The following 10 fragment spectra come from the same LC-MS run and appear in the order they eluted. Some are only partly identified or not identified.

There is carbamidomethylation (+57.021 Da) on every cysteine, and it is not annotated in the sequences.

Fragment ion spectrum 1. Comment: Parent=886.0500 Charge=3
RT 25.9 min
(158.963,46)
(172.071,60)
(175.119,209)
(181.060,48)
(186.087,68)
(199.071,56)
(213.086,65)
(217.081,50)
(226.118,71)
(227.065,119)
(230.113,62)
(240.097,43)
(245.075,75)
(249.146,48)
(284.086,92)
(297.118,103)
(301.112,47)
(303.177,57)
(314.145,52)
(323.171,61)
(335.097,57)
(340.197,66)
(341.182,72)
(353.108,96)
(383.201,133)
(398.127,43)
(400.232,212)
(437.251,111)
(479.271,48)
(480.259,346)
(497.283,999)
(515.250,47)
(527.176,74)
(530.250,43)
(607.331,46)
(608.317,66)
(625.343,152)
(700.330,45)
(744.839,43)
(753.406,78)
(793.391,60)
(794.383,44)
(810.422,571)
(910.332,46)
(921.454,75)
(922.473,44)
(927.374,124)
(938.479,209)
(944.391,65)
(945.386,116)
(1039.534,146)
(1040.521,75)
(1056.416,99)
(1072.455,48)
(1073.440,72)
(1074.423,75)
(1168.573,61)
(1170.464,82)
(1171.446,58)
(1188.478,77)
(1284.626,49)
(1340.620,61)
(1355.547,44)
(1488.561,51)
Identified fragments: 175.119 = y1, 303.177 = y2, 400.232 = y3, 497.283 = y4, 249.146 = y4^2+, 625.343 = y5, 753.406 = y6, 810.422 = y7, 938.479 = y8, 1039.534 = y9, 1168.573 = y10, 1340.620 = y12, 245.075 = b2, 945.386 = b8, 1074.423 = b9, 1188.478 = b10, 1488.561 = b13, 383.201 = y3-17, 479.271 = y4-18, 480.259 = y4-17, 608.317 = y5-17, 793.391 = y7-17, 921.454 = y8-17, 227.065 = b2-18, 284.086 = b3-18, 398.127 = b4-18, 527.176 = b5-18, 927.374 = b8-18, 1056.416 = b9-18, 1170.464 = b10-18, 1171.446 = b10-17, 1355.547 = b12-18, 217.081 = a2, 172.071 = int GN, 186.087 = int QG, 226.118 = int QP, 230.113 = int TQ, 301.112 = int GNE, 314.145 = int QGQ, 323.171 = int QPP, 515.250 = int DK[+28.0313]EN, 530.250 = int EEDK[+28.0313]
Best hit: EDGNEEDK[+28.0313]ENQGDETQGQQPPQR (0.85)
Formula: C104H162N34O48; Bonds covered: 15 of 22; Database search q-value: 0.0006; Protein match: Y-box-binding protein 1 (Ybx1, P62960)

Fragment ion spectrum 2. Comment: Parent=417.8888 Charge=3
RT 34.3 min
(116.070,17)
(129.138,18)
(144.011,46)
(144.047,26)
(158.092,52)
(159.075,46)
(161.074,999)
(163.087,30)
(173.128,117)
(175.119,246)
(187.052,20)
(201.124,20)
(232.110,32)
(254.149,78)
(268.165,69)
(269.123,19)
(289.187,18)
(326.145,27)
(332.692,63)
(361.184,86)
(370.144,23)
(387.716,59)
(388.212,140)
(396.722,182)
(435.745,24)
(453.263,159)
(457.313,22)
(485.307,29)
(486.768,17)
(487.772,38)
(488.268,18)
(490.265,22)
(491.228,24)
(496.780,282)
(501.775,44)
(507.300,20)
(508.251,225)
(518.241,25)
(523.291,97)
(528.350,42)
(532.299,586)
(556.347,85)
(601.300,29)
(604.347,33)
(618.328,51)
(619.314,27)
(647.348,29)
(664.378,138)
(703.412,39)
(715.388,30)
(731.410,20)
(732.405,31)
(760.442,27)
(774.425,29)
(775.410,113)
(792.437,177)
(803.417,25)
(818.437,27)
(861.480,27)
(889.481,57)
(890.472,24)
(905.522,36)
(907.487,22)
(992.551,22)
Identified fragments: 175.119 = y1, 361.184 = y3, 508.251 = y4, 664.378 = y5, 332.692 = y5^2+, 792.437 = y6, 396.722 = y6^2+, 905.522 = y7, 453.263 = y7^2+, 992.551 = y8, 496.780 = y8^2+, 532.299 = y9^2+, 158.092 = y1-17, 491.228 = y4-17, 647.348 = y5-17, 774.425 = y6-18, 775.410 = y6-17, 387.716 = y6-18^2+, 388.212 = y6-17^2+, 487.772 = y8-18^2+, 488.268 = y8-17^2+, 523.291 = y9-18^2+, 161.074 = a1, 232.110 = a2, 159.075 = int AS, 173.128 = int SI-28, 201.124 = int SI, 485.307 = int SIQK[+28.0313], 490.265 = int K[+28.0313]FGE
Best hit: [+28.0313]-CASIQK[+28.0313]FGER (0.45); or [+28.0313]-CASLQK[+28.0313]FGER (0.45)

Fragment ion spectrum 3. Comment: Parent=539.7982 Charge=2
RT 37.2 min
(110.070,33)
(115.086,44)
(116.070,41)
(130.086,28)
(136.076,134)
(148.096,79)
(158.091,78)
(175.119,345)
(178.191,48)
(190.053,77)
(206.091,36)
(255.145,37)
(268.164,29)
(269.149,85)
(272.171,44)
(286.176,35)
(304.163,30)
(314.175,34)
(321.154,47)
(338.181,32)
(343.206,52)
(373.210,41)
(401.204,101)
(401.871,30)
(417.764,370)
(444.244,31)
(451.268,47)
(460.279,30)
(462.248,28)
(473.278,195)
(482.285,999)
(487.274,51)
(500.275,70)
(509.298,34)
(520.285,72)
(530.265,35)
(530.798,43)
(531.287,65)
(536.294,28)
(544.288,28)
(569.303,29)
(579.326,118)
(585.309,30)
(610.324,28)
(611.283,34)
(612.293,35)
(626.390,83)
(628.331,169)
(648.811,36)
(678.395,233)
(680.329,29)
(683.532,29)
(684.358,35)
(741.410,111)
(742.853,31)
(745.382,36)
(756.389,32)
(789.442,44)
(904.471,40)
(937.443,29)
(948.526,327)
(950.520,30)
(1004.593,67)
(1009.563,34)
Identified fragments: none
Best hit: unidentified

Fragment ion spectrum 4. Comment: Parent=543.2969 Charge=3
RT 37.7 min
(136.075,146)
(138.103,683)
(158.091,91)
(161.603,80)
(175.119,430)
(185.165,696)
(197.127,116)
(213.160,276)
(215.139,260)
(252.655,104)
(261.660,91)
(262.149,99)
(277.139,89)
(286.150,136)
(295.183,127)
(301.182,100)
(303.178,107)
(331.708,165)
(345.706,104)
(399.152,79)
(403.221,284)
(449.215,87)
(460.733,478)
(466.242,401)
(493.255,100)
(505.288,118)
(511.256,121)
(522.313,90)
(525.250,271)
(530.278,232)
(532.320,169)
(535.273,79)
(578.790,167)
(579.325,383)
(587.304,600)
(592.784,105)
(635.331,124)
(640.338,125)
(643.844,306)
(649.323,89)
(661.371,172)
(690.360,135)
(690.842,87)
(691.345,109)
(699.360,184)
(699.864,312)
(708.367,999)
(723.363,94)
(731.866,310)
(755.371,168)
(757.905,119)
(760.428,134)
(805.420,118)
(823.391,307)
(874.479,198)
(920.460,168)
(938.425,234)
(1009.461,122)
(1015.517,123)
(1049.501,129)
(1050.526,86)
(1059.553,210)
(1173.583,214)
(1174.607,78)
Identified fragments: 175.119 = y1, 262.149 = y2, 532.320 = y4, 661.371 = y5, 760.428 = y6, 874.479 = y7, 1059.553 = y9, 530.278 = y9^2+, 1173.583 = y10, 587.304 = y10^2+, 643.844 = y11^2+, 708.367 = y12^2+, 757.905 = y13^2+, 213.160 = b2, 158.091 = y1-17, 493.255 = y8-17^2+, 578.790 = y10-17^2+, 635.331 = y11-17^2+, 699.360 = y12-18^2+, 699.864 = y12-17^2+, 185.165 = a2
Best hit: LVEINGQNVENK[+28.0313]SR (0.90)
Formula: C68H118N22O24; Bonds covered: 11 of 13; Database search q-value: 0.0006; Protein match: Unconventional myosin-XVIIIa (Myo18a, Q9JMH9)

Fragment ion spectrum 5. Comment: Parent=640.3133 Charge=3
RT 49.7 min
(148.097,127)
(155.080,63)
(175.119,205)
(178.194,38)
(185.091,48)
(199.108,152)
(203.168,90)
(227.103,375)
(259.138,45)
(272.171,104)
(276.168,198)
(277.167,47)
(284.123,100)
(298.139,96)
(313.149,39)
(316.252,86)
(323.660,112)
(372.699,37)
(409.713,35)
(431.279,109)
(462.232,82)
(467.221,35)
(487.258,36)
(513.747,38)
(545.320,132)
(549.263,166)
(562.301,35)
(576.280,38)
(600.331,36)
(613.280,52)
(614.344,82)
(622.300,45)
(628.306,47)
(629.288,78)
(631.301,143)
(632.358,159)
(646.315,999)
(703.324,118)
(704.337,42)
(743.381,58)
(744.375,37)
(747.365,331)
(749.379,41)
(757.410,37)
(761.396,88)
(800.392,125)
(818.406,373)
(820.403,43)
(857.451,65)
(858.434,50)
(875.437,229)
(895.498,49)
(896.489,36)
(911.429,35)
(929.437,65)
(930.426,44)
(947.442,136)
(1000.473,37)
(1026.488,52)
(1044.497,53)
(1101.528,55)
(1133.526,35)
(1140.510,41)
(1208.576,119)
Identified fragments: 175.119 = y1, 276.168 = y2, 462.232 = y4, 549.263 = y5, 646.315 = y6, 323.660 = y6^2+, 747.365 = y7, 947.442 = y9, 1044.497 = y10, 203.168 = b2, 316.252 = b3, 431.279 = b4, 545.320 = b5, 632.358 = b6, 761.396 = b7, 818.406 = b8, 875.437 = b9, 1101.528 = b11, 259.138 = y2-17, 628.306 = y6-18, 629.288 = y6-17, 800.392 = y8-18, 929.437 = y9-18, 930.426 = y9-17, 1026.488 = y10-18, 513.747 = y10-18^2+, 1140.510 = y12-18, 614.344 = b6-18, 743.381 = b7-18, 744.375 = b7-17, 155.080 = int GP, 185.091 = int PS, 199.108 = int TP, 227.103 = int PE, 284.123 = int GPE, 298.139 = int PEA
Best hit: [+32.0564]-VALDNSEGGPEATPSGETR (0.90)
Formula: C78H123[2H]4N23O33; Bonds covered: 16 of 18; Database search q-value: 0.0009; Protein match: R3H domain-containing protein 4 (R3hdm4, Q4VBF2)

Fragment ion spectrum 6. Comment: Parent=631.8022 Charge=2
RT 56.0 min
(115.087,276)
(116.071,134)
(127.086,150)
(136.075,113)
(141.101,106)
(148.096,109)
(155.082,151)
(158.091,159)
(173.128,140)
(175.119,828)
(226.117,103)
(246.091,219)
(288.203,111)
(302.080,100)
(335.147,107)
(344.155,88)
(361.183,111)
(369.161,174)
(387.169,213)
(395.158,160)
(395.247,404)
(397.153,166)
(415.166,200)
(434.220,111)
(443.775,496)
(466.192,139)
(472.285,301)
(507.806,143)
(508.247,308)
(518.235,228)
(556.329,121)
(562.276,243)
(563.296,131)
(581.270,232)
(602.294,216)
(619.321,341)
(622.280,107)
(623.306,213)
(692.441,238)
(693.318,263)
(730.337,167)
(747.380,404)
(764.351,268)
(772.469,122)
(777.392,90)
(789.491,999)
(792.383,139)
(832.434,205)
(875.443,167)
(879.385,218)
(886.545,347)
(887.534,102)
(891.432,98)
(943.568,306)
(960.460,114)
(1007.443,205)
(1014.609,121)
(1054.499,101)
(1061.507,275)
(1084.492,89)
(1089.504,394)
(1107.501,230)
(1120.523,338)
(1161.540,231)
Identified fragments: 175.119 = y1, 335.147 = y2, 434.220 = y3, 562.276 = y4, 693.318 = y5, 764.351 = y6, 879.385 = y7, 1007.443 = y8, 1120.523 = y9, 158.091 = y1-17, 115.087 = a1
Best hit: [+28.0313]-NLQDAMQVCR (0.90)
Formula: C50H87N17O17S2; Bonds covered: 9 of 9; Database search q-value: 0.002; Protein match: T-complex protein 1 subunit gamma (Cct3, P80318)

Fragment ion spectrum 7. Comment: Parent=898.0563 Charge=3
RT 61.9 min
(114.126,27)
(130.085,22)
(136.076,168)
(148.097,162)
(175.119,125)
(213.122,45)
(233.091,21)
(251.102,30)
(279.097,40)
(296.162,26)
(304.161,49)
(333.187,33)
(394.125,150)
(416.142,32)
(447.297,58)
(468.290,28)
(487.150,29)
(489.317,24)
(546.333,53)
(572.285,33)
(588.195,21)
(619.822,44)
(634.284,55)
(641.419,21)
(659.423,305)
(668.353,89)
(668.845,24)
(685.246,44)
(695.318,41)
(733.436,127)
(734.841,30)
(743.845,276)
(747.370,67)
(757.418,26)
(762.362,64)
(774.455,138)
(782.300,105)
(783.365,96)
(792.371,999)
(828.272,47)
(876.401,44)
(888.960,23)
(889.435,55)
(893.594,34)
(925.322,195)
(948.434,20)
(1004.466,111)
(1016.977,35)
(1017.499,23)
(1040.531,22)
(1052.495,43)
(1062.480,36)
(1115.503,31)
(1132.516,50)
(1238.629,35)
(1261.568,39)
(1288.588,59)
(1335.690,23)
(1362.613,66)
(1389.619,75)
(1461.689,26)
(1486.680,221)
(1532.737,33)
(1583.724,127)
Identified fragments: none
Best hit: no confident match

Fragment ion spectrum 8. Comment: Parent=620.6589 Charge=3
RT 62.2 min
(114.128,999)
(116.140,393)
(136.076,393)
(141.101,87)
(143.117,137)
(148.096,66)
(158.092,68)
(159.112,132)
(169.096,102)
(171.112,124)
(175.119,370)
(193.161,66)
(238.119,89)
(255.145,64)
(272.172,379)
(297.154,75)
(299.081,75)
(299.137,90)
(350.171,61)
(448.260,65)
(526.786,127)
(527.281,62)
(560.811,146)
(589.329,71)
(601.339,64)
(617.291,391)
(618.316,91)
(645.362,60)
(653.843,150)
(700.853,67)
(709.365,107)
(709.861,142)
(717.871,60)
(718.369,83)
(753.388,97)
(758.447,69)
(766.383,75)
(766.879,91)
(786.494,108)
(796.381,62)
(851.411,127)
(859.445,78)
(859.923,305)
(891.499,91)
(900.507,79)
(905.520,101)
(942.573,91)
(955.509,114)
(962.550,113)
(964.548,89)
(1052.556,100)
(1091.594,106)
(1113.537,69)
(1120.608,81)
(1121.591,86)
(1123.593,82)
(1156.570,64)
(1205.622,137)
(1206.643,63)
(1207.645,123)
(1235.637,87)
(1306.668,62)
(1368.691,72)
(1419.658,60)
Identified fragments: 175.119 = y1, 645.362 = y5, 758.447 = y6, 905.520 = y7, 1120.608 = y9, 560.811 = y9^2+, 1235.637 = y10, 618.316 = y10^2+, 1306.668 = y11, 653.843 = y11^2+, 717.871 = y12^2+, 753.388 = y13^2+, 171.112 = b2, 158.092 = y1-17, 709.365 = y12-17^2+, 143.117 = a2, 297.154 = int PAQ, 709.861 = y12-17^2+ M+1, 718.369 = y12^2+ M+1
Best hit: GLSPAQADSQFLENAK[+28.0313]R (0.85)
Formula: C80H130N24O27; Bonds covered: 10 of 16; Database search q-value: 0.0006; Protein match: Band 4.1-like protein 2 (Epb41l2, O70318)

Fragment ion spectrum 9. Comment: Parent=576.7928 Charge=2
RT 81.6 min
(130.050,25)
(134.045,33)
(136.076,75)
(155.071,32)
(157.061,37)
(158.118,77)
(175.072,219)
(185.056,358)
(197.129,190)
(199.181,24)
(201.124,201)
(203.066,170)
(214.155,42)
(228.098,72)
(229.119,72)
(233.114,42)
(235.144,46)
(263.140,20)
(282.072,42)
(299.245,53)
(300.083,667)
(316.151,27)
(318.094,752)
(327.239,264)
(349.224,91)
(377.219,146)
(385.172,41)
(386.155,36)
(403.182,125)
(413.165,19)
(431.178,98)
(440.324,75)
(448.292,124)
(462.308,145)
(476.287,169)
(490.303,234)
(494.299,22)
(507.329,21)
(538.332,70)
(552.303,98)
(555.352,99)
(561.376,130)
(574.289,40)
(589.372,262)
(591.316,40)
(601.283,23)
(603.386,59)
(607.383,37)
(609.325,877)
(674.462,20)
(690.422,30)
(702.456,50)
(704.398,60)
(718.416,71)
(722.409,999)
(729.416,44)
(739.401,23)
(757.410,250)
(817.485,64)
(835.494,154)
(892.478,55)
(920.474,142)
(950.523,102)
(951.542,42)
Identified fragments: 134.045 = y1, 233.114 = y2, 552.303 = y4, 609.325 = y5, 722.409 = y6, 835.494 = y7, 950.523 = y8, 203.066 = b2, 318.094 = b3, 431.178 = b4, 601.283 = b6, 757.410 = b7, 920.474 = b8, 591.316 = y5-18, 704.398 = y6-18, 817.485 = y7-18, 185.056 = b2-18, 300.083 = b3-18, 413.165 = b4-18, 739.401 = b7-18, 175.072 = a2, 403.182 = a4, 729.416 = a7, 892.478 = a8, 201.124 = int DI-28, 214.155 = int GK[+28.0313], 229.119 = int DI, 235.144 = int YV-28, 263.140 = int YV, 316.151 = int SDI, 327.239 = int LGK[+28.0313], 377.219 = int GK[+28.0313]Y, 440.324 = int ILGK[+28.0313], 476.287 = int GK[+28.0313]YV, 490.303 = int LGK[+28.0313]Y, 136.076 = imm. Y
Best hit: DSDILGK[+28.0313]YVD (0.90)
Formula: C51H81N11O19; Bonds covered: 8 of 9; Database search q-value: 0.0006; Protein match: 10 kDa heat shock protein, mitochondrial (Hspe1, Q64433)

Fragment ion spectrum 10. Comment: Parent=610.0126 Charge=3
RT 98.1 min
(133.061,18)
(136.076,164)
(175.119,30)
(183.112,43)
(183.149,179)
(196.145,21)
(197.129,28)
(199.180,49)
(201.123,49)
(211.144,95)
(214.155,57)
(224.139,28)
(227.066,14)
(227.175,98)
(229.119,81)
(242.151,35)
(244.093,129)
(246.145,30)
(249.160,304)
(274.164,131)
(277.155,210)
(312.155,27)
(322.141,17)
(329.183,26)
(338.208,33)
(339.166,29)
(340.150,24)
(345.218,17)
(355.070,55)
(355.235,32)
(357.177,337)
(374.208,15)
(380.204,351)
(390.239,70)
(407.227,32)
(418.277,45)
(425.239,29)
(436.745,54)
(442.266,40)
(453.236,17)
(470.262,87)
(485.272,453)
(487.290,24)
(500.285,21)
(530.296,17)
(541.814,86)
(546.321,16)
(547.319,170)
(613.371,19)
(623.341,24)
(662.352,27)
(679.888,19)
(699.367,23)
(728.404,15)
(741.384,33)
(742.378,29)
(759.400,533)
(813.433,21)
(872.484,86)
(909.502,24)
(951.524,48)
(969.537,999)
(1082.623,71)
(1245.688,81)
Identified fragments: 175.119 = y1, 418.277 = y3, 547.319 = y4, 274.164 = y4^2+, 662.352 = y5, 759.400 = y6, 380.204 = y6^2+, 872.484 = y7, 436.745 = y7^2+, 969.537 = y8, 485.272 = y8^2+, 1082.623 = y9, 541.814 = y9^2+, 1245.688 = y10, 623.341 = y10^2+, 679.888 = y11^2+, 229.119 = b2, 357.177 = b3, 470.262 = b4, 530.296 = y4-17, 741.384 = y6-18, 742.378 = y6-17, 951.524 = y8-18, 339.166 = b3-18, 340.150 = b3-17, 453.236 = b4-17, 728.404 = b6-18, 201.123 = a2, 329.183 = a3, 442.266 = a4, 183.149 = int IP-28, 199.180 = int LI-28, 211.144 = int IP, 214.155 = int QL-28, 227.175 = int LI, 242.151 = int QL, 244.093 = int DQ, 249.160 = int IY-28, 277.155 = int IY, 355.235 = int QLI, 374.208 = int YIP, 390.239 = int LIY, 487.290 = int IYIP, 136.076 = imm. Y
Best hit: LDQLIYIPLPDEK[+28.0313]SR (0.85)
Formula: C84H138N20O25; Bonds covered: 12 of 14; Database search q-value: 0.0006; Protein match: Transitional endoplasmic reticulum ATPase (Vcp, Q01853)

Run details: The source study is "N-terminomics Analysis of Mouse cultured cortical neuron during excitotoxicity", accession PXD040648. The sample derives from Mus musculus. The study asks which neuronal proteins are proteolytically processed during glutamate-induced excitotoxicity, using N-terminomics (TAILS) on cultured mouse cortical neurons. Untreated neurons and neurons treated with 100 µM glutamate, with or without 20 µM calpeptin, for 30 or 240 min were differentially dimethyl-labelled and combined 1:1, in three biological replicates. These runs appear to be fractions of a calpeptin plus glutamate, 240 min, replicate 3 mix. Recorded for this sample: strain: C57BL/6; material: primary cortical neurons (embryonic, 7 days in vitro); medium: neurobasal medium with B27; extract: N-terminal peptide enrichment (TAILS); fraction: fraction 1. The digestion used trypsin. The mass spectrometer used was LTQ Orbitrap, with HCD as the fragmentation method.